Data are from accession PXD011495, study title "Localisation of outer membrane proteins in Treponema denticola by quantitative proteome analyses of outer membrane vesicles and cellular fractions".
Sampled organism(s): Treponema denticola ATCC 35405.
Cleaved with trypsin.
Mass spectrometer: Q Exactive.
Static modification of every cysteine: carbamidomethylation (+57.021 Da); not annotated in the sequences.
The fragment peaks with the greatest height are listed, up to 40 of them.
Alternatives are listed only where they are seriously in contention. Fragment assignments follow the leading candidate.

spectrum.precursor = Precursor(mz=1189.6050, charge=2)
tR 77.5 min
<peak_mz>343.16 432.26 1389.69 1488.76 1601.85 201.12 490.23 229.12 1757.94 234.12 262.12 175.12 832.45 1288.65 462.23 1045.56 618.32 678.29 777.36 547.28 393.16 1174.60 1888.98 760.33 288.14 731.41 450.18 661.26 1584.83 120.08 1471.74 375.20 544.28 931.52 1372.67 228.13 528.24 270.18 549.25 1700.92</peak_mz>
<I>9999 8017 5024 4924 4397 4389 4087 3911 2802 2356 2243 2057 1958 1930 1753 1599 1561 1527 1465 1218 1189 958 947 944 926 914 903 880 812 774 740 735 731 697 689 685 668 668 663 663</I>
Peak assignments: 175.12 (y1), 432.26 (y3), 547.28 (y4), 618.32 (y5), 731.41 (y6), 832.45 (y7), 931.52 (y8), 1045.56 (y9), 1174.60 (y10), 1288.65 (y11), 1389.69 (y12), 1488.76 (y13), 1601.85 (y14), 1700.92 (y15), 1757.94 (y16), 1888.98 (y17), 229.12 (b2), 343.16 (b3), 490.23 (b4), 678.29 (b6), 777.36 (b7), 1372.67 (y12-NH3), 1471.74 (y13-NH3), 1584.83 (y14-NH3), 661.26 (b6-NH3), 760.33 (b7-NH3), 201.12 (a2), 462.23 (a4), 228.13 (int(IN)), 234.12 (int(NF-CO)), 262.12 (int(NF)), 270.18 (int(GVI)), 288.14 (int(MGV)), 375.20 (int(INF)), 393.16 (int(NFM)), 450.18 (int(NFMG)), 120.08 (Imm-F)
Assignment: DINFMGVIVTNENVTLADKER
Est. probability: 0.99
Other contenders: n/a
Precursor error: +0.3 ppm
Explained intensity: 98%
Bonds covered: 18 of 20
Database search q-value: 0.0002
Protein match: Glycine reductase complex proprotein GrdE2 (grdE-2, Q73KU7)
Residues: 271-291
Residues whose order the peaks leave open: D1-I2, K19-E20